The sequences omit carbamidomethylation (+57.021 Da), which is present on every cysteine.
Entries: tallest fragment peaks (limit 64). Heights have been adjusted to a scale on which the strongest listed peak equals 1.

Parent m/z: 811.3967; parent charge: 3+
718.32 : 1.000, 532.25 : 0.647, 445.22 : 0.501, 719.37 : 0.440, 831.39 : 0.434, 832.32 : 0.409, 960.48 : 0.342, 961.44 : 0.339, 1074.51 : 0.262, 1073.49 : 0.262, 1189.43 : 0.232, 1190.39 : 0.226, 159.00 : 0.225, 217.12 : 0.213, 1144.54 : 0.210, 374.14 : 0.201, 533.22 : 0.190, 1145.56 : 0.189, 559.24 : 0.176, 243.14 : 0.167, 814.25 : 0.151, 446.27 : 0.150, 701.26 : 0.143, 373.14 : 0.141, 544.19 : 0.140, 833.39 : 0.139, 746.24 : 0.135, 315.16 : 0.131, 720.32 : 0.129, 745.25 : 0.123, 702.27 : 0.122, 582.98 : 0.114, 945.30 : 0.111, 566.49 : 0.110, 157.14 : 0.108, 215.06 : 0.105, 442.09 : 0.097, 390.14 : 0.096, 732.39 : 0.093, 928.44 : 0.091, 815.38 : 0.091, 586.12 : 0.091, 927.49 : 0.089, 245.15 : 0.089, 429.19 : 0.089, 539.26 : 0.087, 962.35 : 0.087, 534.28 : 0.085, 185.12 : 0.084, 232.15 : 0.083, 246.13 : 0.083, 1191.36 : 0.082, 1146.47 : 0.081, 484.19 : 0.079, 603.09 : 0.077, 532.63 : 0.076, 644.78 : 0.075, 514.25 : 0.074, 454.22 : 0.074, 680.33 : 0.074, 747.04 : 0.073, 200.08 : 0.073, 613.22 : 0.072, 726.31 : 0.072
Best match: MLQADGESLEDVALELWSAAAGR, probability 0.99
Mods: none; Monoisotopic mass: 2431.1689 Da; Matched intensity: 61%; Backbone bonds with an ion: 16 of 22; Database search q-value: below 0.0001; Protein match: D-alanine--D-alanine ligase (Tery_2970, Q110E6); Location: 327-349; Taxon: Trichodesmium erythraeum; Neutral mass: 2431.168 Da; Order taken from the database: M1-L2, A4-D5, G6-E7, S8-L9, G22-R23
Fragment annotation: y1-H2O (157.14), imm(W) (159.00), y2-NH3 (215.06), a2 (217.12), y2 (232.15), b2 (245.15), b3 (373.14), y4 (374.14), y5 (445.22), y5 M+1 (446.27), y6-H2O (514.25), y6 (532.25), b5 (559.24), y12-H2O++ (613.22), b12++ (644.78), y7-NH3 (701.26), y7 (718.32), y7 M+1 (719.37), b7 (745.25), y8 (831.39), y18-H2O++ or b9-NH3 (928.44), b9 (945.30), y9 (960.48), y10 (1073.49), b10 (1074.51), y11 (1144.54), y11 M+1 (1145.56), b11 (1189.43)

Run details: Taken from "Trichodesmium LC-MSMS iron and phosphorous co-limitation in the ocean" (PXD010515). Organism of origin: Trichodesmium erythraeum IMS101. Experimental condition: strain: IMS101. Proteins were digested with trypsin. The instrument used was Orbitrap Fusion. Expect fragment mass errors of up to 0.5 m/z.